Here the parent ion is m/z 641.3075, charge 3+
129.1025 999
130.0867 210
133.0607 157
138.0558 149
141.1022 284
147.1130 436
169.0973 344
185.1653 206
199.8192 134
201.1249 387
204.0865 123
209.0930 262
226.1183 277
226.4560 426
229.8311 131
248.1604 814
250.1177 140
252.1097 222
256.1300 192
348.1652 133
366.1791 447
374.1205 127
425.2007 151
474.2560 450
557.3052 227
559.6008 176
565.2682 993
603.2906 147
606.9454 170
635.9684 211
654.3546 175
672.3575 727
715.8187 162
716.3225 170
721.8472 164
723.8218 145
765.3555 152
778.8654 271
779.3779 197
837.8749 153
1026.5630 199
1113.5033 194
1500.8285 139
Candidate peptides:
1. DIHNYVEQNHPTPETK | 0.90
Modified residues: none; Molecular formula: C83H124N24O29; Calculated monoisotopic mass: 1920.8966 Da; Error: +2.1 ppm; Backbone bonds with an ion: 8 of 15; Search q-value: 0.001
Peak labels:
- 129.1025: y1-H2O
- 130.0867: y1-NH3
- 147.1130: y1
- 201.1249: a2
- 248.1604: y2
- 252.1097: internal-HN
- 348.1652: b3-H2O
- 366.1791: b3
- 425.2007: internal-PTPE
- 474.2560: y4
- 565.2682: y14+++
- 654.3546: y6-H2O
- 672.3575: y6
- 715.8187: b12-H2O++
- 716.3225: b12-NH3++
- 721.8472: y12++
- 778.8654: y13++
- 837.8749: b14++
- 1113.5033: b9

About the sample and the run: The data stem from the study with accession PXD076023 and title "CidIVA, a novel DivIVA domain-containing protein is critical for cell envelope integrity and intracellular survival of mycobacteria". The peptides come from proteins digested with trypsin. Acquired on orbitrap with HCD.